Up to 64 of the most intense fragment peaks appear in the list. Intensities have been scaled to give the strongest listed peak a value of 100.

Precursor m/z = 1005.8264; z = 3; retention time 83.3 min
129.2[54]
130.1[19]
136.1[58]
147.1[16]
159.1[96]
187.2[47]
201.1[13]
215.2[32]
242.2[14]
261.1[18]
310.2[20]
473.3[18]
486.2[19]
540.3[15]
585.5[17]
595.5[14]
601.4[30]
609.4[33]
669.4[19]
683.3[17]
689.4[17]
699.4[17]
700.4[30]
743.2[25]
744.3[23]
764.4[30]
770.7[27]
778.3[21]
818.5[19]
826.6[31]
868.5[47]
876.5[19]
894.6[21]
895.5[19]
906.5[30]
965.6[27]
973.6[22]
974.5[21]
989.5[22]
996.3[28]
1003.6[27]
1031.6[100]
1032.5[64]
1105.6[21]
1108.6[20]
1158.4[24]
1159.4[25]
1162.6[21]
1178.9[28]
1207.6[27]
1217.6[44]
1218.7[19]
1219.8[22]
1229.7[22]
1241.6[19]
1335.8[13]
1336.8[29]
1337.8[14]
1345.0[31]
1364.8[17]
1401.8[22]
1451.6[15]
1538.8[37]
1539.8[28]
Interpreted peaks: 147.1 y1 | 310.2 y2 | 473.3 y3 | 601.4 y4 | 764.4 y5 | 1207.6 y9 | 1451.6 y11 | 1538.8 y12 | 826.6 y13++ | 1345.0 y21++ | 215.2 b2 | 585.5 b5 | 700.4 b6 | 868.5 b8 | 1031.6 b9 | 1217.6 b10 | 609.4 b10++ | 1364.8 b11 | 129.2 y1-H2O | 876.5 y6-NH3 | 989.5 y7-NH3 | 1335.8 y21-H2O++ | 187.2 a2 | 1003.6 a9 | 136.1 imm. Y | 159.1 imm. W | 1032.5 b9 isotope | 1218.7 b10 isotope | 1539.8 y12 isotope
Assignment: TLLKEDPAYWFLSDENSLEYKYYK
Estimated confidence: 99%
Elemental formula: C143H203N29O43 | Theoretical neutral mass: 3014.4590 Da | Precursor error: -0.5 ppm | Backbone bonds with an ion: 16 of 23 | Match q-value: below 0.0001 | Protein: SURP and G-patch domain-containing protein 2 (SUGP2, Q8IX01) | Residues whose order the peaks leave open: T1-L2, K4-E5, P7-A8, D14-E15, N16-E19

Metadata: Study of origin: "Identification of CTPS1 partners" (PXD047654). The sample derives from Homo sapiens. Conditions of this sample: strain: HEK293T; material: cells; extract: GFP-Trap immunoprecipitate, on-bead tryptic digest. enzyme=trypsin. MS/MS on Orbitrap Fusion, fragmentation by HCD. Fragments were measured at unit resolution, so match them within 0.5 m/z.